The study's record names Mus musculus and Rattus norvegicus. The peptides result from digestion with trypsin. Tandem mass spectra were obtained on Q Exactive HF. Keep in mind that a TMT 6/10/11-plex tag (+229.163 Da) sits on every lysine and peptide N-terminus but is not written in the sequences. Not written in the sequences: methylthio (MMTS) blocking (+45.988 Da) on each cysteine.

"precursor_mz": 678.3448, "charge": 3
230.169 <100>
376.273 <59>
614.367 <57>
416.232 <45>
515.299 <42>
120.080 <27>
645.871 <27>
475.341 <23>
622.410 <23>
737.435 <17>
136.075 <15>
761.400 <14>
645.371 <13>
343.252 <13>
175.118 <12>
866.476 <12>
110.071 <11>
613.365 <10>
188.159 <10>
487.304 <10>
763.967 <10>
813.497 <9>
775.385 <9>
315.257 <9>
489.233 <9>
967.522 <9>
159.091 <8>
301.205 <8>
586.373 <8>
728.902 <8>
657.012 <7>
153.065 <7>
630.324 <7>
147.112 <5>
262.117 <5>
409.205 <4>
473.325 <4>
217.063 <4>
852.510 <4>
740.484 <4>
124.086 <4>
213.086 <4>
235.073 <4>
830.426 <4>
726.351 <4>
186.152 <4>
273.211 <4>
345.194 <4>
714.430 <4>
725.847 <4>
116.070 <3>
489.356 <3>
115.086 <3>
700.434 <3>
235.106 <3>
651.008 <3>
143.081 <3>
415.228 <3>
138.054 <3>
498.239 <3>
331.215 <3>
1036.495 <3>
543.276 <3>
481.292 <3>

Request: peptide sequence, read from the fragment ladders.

Precursor record: m/z 678.3448 | charge 3+ | neutral mass 2032.013 Da.

y ladder from the C-terminus, baseline water + proton = 19.018:
y1 376.273: +357.255 = K(+229.16)
y2 475.341: +99.068 = V
y3 622.410: +147.069 = F
y4 737.435: +115.025 = D
y5 866.476: +129.041 = E
y6 967.522: +101.046 = T
What is left from the last y ion to MH+: 1065.50 = residues not identified by this step

b ions read from the N-terminal end; the starting point is a proton (1.007):
b1 301.205: +300.198 = A with the terminal +229.16
b2 416.232: +115.027 = D
b3 515.299: +99.067 = V
b4 614.367: +99.068 = V
b5 761.400: +147.033 = M(+15.99)

From b 761.400, y 967.522 and the neutral mass: 305.11 = a gap that could be C(+45.99) + R

Together the steps give ADVVM[Oxidation]<gap 305.11>TEDFVK, with each open stretch written as its mass.

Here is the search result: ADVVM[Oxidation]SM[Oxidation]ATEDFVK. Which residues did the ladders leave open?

The gap of 305.11 is SM[Oxidation]A, calculated 305.105.
The peptide's calculated mass is 2032.026 Da.

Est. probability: 0.99
Peak assignments: 120.08 is imm. F; 217.06 is int. M[Oxidation]S-H2O; 230.17 is intact tag; 235.07 is int. M[Oxidation]S; 273.21 is a1; 301.21 is b1; 376.27 is y1; 416.23 is b2; 475.34 is y2; 487.30 is a3; 515.30 is b3; 586.37 is a4; 614.37 is b4; 622.41 is y3; 657.01 is precursor-CH4SO+++; 737.44 is y4; 761.40 is b5; 830.43 is b6-H2O; 866.48 is y5; 967.52 is y6